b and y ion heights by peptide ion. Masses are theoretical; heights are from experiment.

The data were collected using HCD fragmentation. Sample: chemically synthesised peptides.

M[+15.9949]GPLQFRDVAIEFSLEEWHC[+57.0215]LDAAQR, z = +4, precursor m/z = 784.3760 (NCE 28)
```
175.119 : 38.1 "y1"
205.064 : 38.1 "b2"
302.117 : 11.9 "b3"
303.178 : 7.1 "y2"
374.215 : 14.3 "y3"
415.201 : 7.1 "b4"
423.718 : 4.8 "b7(2+)"
445.252 : 83.3 "y4"
481.232 : 40.5 "b8(2+)"
485.730 : 42.8 "y8(2+)"
530.766 : 52.4 "b9(2+)"
543.260 : 11.9 "b5"
560.279 : 35.7 "y5"
566.284 : 83.3 "b10(2+)"
578.769 : 40.5 "y9(2+)"
622.826 : 14.3 "b11(2+)"
643.291 : 23.8 "y10(2+)"
673.363 : 42.8 "y6"
687.348 : 31.0 "b12(2+)"
707.812 : 35.7 "y11(2+)"
760.882 : 7.1 "b13(2+)"
764.354 : 71.4 "y12(2+)"
804.398 : 7.1 "b14(2+)"
807.870 : 81.0 "y13(2+)"
815.725 : 4.8 "y20(3+)"
833.393 : 97.6 "y7"
846.429 : 4.8 "b7"
860.940 : 7.1 "b15(2+)"
864.748 : 14.3 "y21(3+)"
881.404 : 100.0 "y14(2+)"
907.434 : 21.4 "y22(3+)"
925.461 : 7.1 "b16(2+)"
970.452 : 64.3 "y8"
977.480 : 11.9 "y24(3+)"
996.487 : 9.5 "y25(3+)"
1002.468 : 28.6 "y16(2+)"
1037.986 : 19.0 "y17(2+)"
1060.524 : 16.7 "b9"
1087.520 : 7.1 "y18(2+)"
1131.562 : 57.1 "b10"
1156.532 : 21.4 "y9"
1244.646 : 16.7 "b11"
1285.574 : 9.5 "y10"
1373.688 : 7.1 "b12"
```

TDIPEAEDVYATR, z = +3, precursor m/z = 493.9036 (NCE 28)
```
175.119 : 2.0 "y1"
217.082 : 15.0 "b2"
255.637 : 3.0 "y4(2+)"
276.167 : 2.0 "y2"
305.171 : 2.0 "y5(2+)"
330.166 : 9.0 "b3"
347.204 : 36.0 "y3"
510.267 : 100.0 "y4"
556.261 : 8.0 "b5"
575.772 : 17.0 "y10(2+)"
609.336 : 11.0 "y5"
627.298 : 10.0 "b6"
632.314 : 2.0 "y11(2+)"
724.362 : 14.0 "y6"
756.341 : 4.0 "b7"
871.368 : 15.0 "b8"
924.442 : 5.0 "y8"
970.436 : 3.0 "b9"
1053.485 : 2.0 "y9"
```

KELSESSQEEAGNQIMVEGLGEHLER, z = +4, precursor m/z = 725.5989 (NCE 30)
```
175.119 : 21.0 "y1"
258.145 : 8.0 "b2"
277.656 : 2.0 "y4(2+)"
304.162 : 14.0 "y2"
370.688 : 8.0 "y6(2+)"
371.229 : 32.0 "b3"
381.187 : 4.0 "b7(2+)"
417.246 : 13.0 "y3"
427.230 : 7.0 "y7(2+)"
445.217 : 3.0 "b8(2+)"
455.741 : 20.0 "y8(2+)"
458.261 : 14.0 "b4"
509.738 : 26.0 "b9(2+)"
520.262 : 29.0 "y9(2+)"
542.275 : 3.0 "y14(3+)"
554.305 : 33.0 "y4"
569.796 : 45.0 "y10(2+)"
574.259 : 19.0 "b10(2+)"
587.304 : 46.0 "b5"
609.778 : 3.0 "b11(2+)"
635.316 : 100.0 "y11(2+)"
638.289 : 8.0 "b12(2+)"
674.336 : 37.0 "b6"
683.347 : 16.0 "y5"
691.858 : 49.0 "y12(2+)"
695.310 : 3.0 "b13(2+)"
740.369 : 86.0 "y6"
755.888 : 14.0 "y13(2+)"
759.339 : 17.0 "b14(2+)"
761.368 : 39.0 "b7"
812.909 : 14.0 "y14(2+)"
841.420 : 52.0 "y15(2+)"
853.453 : 22.0 "y7"
876.939 : 59.0 "y16(2+)"
889.426 : 52.0 "b8"
910.474 : 87.0 "y8"
941.460 : 22.0 "y17(2+)"
1005.981 : 19.0 "y18(2+)"
1018.469 : 47.0 "b9"
1039.517 : 90.0 "y9"
1138.585 : 51.0 "y10"
1147.511 : 21.0 "b10"
1218.548 : 13.0 "b11"
1269.626 : 58.0 "y11"
1275.570 : 7.0 "b12"
1382.710 : 14.0 "y12"
```

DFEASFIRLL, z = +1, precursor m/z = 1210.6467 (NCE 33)
```
245.186 : 2.0 "y2"
263.103 : 10.0 "b2"
392.145 : 17.0 "b3"
401.287 : 10.0 "y3"
463.182 : 17.0 "b4"
514.371 : 6.0 "y4"
550.214 : 16.0 "b5"
661.440 : 5.0 "y5"
697.283 : 8.0 "b6"
748.472 : 5.0 "y6"
810.367 : 6.0 "b7"
819.509 : 55.0 "y7"
948.551 : 2.0 "y8"
966.468 : 32.0 "b8"
1079.552 : 8.0 "b9"
1095.620 : 100.0 "y9"
```

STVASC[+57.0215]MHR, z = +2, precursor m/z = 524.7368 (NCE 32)
```
175.119 : 13.0 "y1"
189.087 : 26.0 "b2"
288.155 : 11.0 "b3"
302.128 : 1.0 "y4(2+)"
312.178 : 7.0 "y2"
345.644 : 9.0 "y5(2+)"
359.193 : 4.0 "b4"
381.163 : 15.0 "y6(2+)"
430.697 : 24.0 "y7(2+)"
443.218 : 7.0 "y3"
481.221 : 5.0 "y8(2+)"
603.249 : 15.0 "y4"
690.281 : 64.0 "y5"
761.318 : 100.0 "y6"
860.387 : 40.0 "y7"
874.355 : 1.0 "b8"
```

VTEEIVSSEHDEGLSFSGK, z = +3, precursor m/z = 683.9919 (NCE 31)
```
147.113 : 24.0 "y1"
201.123 : 52.0 "b2"
204.134 : 25.0 "y2"
291.166 : 37.0 "y3"
330.166 : 7.0 "b3"
348.190 : 5.0 "y7(2+)"
438.235 : 16.0 "y4"
459.209 : 20.0 "b4"
525.267 : 32.0 "y5"
538.754 : 27.0 "y10(2+)"
572.293 : 9.0 "b5"
603.275 : 6.0 "y11(2+)"
638.351 : 5.0 "y6"
646.791 : 23.0 "y12(2+)"
690.307 : 100.0 "y13(2+)"
695.372 : 20.0 "y7"
739.842 : 95.0 "y14(2+)"
796.384 : 52.0 "y15(2+)"
824.415 : 24.0 "y8"
860.905 : 48.0 "y16(2+)"
925.426 : 50.0 "y17(2+)"
939.442 : 29.0 "y9"
975.950 : 33.0 "y18(2+)"
1076.501 : 27.0 "y10"
1205.543 : 8.0 "y11"
1292.575 : 13.0 "y12"
1379.607 : 36.0 "y13"
1478.676 : 14.0 "y14"
1591.760 : 2.0 "y15"
```

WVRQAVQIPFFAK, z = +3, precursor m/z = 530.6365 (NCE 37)
```
147.113 : 14.0 "y1"
218.150 : 19.0 "y2"
285.661 : 3.0 "b4(2+)"
286.155 : 3.0 "b2"
305.173 : 17.0 "y5(2+)"
321.180 : 9.0 "b5(2+)"
365.218 : 39.0 "y3"
370.714 : 7.0 "b6(2+)"
434.743 : 3.0 "b7(2+)"
442.256 : 7.0 "b3"
512.287 : 20.0 "y4"
570.315 : 11.0 "b4"
609.340 : 100.0 "y5"
613.346 : 19.0 "b10(2+)"
641.352 : 50.0 "b5"
652.877 : 2.0 "y11(2+)"
702.411 : 3.0 "y12(2+)"
722.424 : 14.0 "y6"
740.420 : 46.0 "b6"
850.482 : 6.0 "y7"
868.479 : 51.0 "b7"
981.563 : 3.0 "b8"
```

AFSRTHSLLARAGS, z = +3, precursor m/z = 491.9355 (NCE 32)
```
106.050 : 3.0 "y1"
163.071 : 1.0 "y2"
219.113 : 10.0 "b2"
287.669 : 3.0 "y6(2+)"
344.211 : 1.0 "y7(2+)"
350.680 : 38.0 "b6(2+)"
390.210 : 5.0 "y4"
394.196 : 68.0 "b7(2+)"
450.738 : 14.0 "b8(2+)"
456.257 : 4.0 "y9(2+)"
461.247 : 58.0 "y5"
462.246 : 23.0 "b4"
506.780 : 2.0 "y10(2+)"
507.280 : 5.0 "b9(2+)"
542.799 : 2.0 "b10(2+)"
563.294 : 6.0 "b5"
574.331 : 100.0 "y6"
584.831 : 8.0 "y11(2+)"
620.849 : 2.0 "b11(2+)"
628.347 : 93.0 "y12(2+)"
684.878 : 3.0 "b13(2+)"
687.415 : 39.0 "y7"
700.353 : 18.0 "b6"
701.881 : 39.0 "y13(2+)"
774.447 : 33.0 "y8"
787.385 : 7.0 "b7"
900.469 : 2.0 "b8"
911.506 : 1.0 "y9"
1012.553 : 1.0 "y10"
```

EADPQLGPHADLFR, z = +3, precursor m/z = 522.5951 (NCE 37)
```
175.119 : 35.5 "y1"
201.087 : 14.0 "b2"
316.114 : 2.1 "b3"
322.187 : 11.8 "y2"
379.701 : 79.6 "y6(2+)"
428.227 : 50.5 "y7(2+)"
435.271 : 74.2 "y3"
456.738 : 88.2 "y8(2+)"
513.280 : 68.8 "y9(2+)"
550.298 : 44.1 "y4"
577.309 : 9.7 "y10(2+)"
621.336 : 100.0 "y5"
625.836 : 38.7 "y11(2+)"
683.349 : 2.1 "y12(2+)"
758.394 : 33.3 "y6"
855.447 : 34.4 "y7"
912.469 : 69.9 "y8"
1025.553 : 37.6 "y9"
1153.611 : 5.4 "y10"
```

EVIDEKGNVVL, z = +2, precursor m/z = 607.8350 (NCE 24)
```
132.102 : 17.0 "y1"
229.118 : 43.0 "b2"
231.170 : 44.0 "y2"
342.202 : 7.0 "b3"
443.219 : 4.0 "b8(2+)"
492.753 : 42.0 "b9(2+)"
493.779 : 6.0 "y9(2+)"
542.288 : 21.0 "b10(2+)"
586.272 : 5.0 "b5"
629.398 : 5.0 "y6"
714.367 : 3.0 "b6"
758.441 : 8.0 "y7"
873.468 : 40.0 "y8"
885.431 : 16.0 "b8"
984.500 : 100.0 "b9"
986.552 : 65.0 "y9"
1083.568 : 14.0 "b10"
```

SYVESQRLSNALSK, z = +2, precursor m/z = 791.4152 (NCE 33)
```
147.113 : 31.0 "y1"
234.145 : 100.0 "y2"
251.103 : 76.0 "b2"
347.229 : 22.0 "y3"
350.171 : 23.0 "b3"
418.266 : 11.0 "y4"
425.706 : 3.0 "b7(2+)"
479.214 : 6.0 "b4"
482.248 : 1.0 "b8(2+)"
525.764 : 3.0 "b9(2+)"
532.309 : 6.0 "y5"
552.312 : 13.0 "y10(2+)"
582.786 : 10.0 "b10(2+)"
616.833 : 11.0 "y11(2+)"
618.304 : 23.0 "b11(2+)"
619.341 : 10.0 "y6"
666.367 : 27.0 "y12(2+)"
718.362 : 2.0 "b13(2+)"
732.425 : 6.0 "y7"
747.899 : 6.0 "y13(2+)"
850.405 : 14.0 "b7"
888.526 : 7.0 "y8"
963.489 : 10.0 "b8"
1016.585 : 7.0 "y9"
1050.521 : 12.0 "b9"
1103.617 : 23.0 "y10"
1164.564 : 16.0 "b10"
1232.659 : 29.0 "y11"
1235.601 : 47.0 "b11"
1331.728 : 18.0 "y12"
1348.686 : 48.0 "b12"
1435.718 : 17.0 "b13"
```

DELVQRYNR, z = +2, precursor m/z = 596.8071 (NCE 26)
```
175.119 : 10.0 "y1"
245.077 : 11.0 "b2"
358.161 : 11.0 "b3"
452.225 : 3.0 "y3"
457.229 : 4.0 "b4"
474.772 : 34.0 "y7(2+)"
539.294 : 100.0 "y8(2+)"
736.385 : 2.0 "y5"
741.389 : 2.0 "b6"
1018.495 : 9.0 "b8"
```